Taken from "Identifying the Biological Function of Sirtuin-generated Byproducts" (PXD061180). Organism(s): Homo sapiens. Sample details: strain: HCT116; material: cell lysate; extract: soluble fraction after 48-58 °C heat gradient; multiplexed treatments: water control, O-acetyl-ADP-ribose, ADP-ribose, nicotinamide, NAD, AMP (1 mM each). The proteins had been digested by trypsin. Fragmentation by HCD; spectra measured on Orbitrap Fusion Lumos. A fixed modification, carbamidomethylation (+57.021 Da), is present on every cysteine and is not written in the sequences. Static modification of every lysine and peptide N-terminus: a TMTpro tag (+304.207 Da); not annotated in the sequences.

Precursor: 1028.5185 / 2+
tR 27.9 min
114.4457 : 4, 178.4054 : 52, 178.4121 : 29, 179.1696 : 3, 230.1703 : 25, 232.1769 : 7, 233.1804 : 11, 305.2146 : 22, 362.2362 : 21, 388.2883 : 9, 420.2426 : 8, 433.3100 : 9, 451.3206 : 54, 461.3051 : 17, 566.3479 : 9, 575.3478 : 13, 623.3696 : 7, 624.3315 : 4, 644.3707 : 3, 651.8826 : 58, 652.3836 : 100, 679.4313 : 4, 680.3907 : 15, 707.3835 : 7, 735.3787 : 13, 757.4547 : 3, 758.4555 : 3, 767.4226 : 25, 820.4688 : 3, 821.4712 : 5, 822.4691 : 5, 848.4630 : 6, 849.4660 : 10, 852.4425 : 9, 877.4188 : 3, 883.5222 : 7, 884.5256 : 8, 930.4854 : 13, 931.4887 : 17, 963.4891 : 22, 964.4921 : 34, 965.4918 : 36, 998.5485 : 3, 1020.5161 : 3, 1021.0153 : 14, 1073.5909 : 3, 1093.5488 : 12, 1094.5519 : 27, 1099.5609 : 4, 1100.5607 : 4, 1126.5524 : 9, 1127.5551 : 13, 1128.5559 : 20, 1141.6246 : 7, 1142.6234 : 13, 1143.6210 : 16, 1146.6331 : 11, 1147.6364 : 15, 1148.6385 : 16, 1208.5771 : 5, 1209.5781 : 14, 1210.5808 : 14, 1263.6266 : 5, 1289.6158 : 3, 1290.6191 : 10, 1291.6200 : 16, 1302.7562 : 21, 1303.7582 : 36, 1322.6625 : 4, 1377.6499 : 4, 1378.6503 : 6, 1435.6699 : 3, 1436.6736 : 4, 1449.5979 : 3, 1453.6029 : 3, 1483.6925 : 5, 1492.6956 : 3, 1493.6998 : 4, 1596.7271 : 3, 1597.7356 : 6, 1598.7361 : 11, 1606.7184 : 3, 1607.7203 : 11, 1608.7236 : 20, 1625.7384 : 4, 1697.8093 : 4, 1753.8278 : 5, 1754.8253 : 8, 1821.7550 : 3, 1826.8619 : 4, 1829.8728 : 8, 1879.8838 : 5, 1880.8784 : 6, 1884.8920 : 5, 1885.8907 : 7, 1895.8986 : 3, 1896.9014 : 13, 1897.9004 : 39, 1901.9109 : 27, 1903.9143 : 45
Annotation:
451.32	y1
566.35	y2
623.37	y3
680.39	y4
767.42	y5
930.49	y6
1093.55	y7
1208.58	y8
362.24	b1
461.31	b2
575.35	b3
735.38	b4
848.46	b5
963.49	b6
1126.55	b7
1289.62	b8
433.31	a2
707.38	a4
820.47	a5
305.21	whole tag
Candidate peptides:
1. GVNCIDYYSGGDK (prob. 0.99)
Modified residues: only the fixed ones; Mass error: -0.2 ppm; Bond coverage: 12 of 12; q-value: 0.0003; Protein match: Coatomer subunit beta' (COPB2, P35606); Organism: Homo sapiens